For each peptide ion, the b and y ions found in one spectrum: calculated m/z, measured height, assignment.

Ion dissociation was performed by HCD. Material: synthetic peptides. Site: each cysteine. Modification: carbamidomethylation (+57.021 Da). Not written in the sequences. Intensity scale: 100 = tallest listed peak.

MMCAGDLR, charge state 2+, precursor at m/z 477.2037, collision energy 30
  175.119 9 y1
  263.088 12 b2
  288.203 68 y2
  346.163 10 y6²⁺
  403.230 2 y3
  411.683 4 y7²⁺
  423.119 8 b3
  460.251 18 y4
  531.289 36 y5
  666.204 1 b6
  691.319 100 y6
  822.360 30 y7

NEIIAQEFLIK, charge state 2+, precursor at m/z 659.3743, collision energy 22
  147.113 14 y1
  244.093 86 b2
  260.197 7 y2
  357.177 100 b3
  373.281 5 y3
  424.747 1 y7²⁺
  470.261 27 b4
  481.289 2 y8²⁺
  520.349 7 y4
  537.832 10 y9²⁺
  541.298 8 b5
  602.353 2 y10²⁺
  649.392 9 y5
  669.357 2 b6
  777.451 20 y6
  798.399 3 b7
  848.488 74 y7
  945.468 3 b8
  961.572 92 y8
  1058.552 3 b9
  1074.656 41 y9
  1171.636 4 b10
  1203.698 1 y10

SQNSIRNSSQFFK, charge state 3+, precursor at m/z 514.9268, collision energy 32
  147.113 18 y1
  216.098 27 b2
  294.181 19 y2
  330.141 2 b3
  417.173 1 b4
  441.250 8 y3
  444.220 3 b8²⁺
  487.736 1 b9²⁺
  507.262 7 y8²⁺
  563.804 8 y9²⁺
  569.308 3 y4
  607.320 22 y10²⁺
  656.340 14 y5
  664.341 100 y11²⁺
  686.358 1 b6
  728.371 5 y12²⁺
  743.372 2 y6
  857.415 3 y7
  887.433 11 b8
  974.465 1 b9
  1013.516 1 y8
  1102.524 1 b10
  1126.600 1 y9

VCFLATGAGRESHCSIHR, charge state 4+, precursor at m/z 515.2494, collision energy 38
  175.119 45 y1
  260.106 25 b2
  312.178 9 y2
  336.666 1 y5²⁺
  405.195 4 y6²⁺
  407.175 4 b3
  425.262 4 y3
  489.901 5 y13³⁺
  512.294 13 y4
  513.580 4 y14³⁺
  591.283 1 y9²⁺
  619.794 7 y10²⁺
  655.313 9 y11²⁺
  672.325 18 y5
  683.823 39 y12²⁺
  734.347 55 y13²⁺
  769.866 100 y14²⁺
  809.384 6 y6
  826.408 29 y15²⁺
  877.424 2 b9
  896.416 8 y7
  899.942 3 y16²⁺
  1025.458 7 y8

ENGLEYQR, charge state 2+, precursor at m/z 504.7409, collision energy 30
  175.119 24 y1
  244.093 5 b2
  301.114 6 b3
  303.178 25 y2
  354.687 1 y5²⁺
  414.198 3 b4
  466.241 66 y3
  595.283 100 y4
  708.367 13 y5
  765.389 47 y6
  879.432 8 y7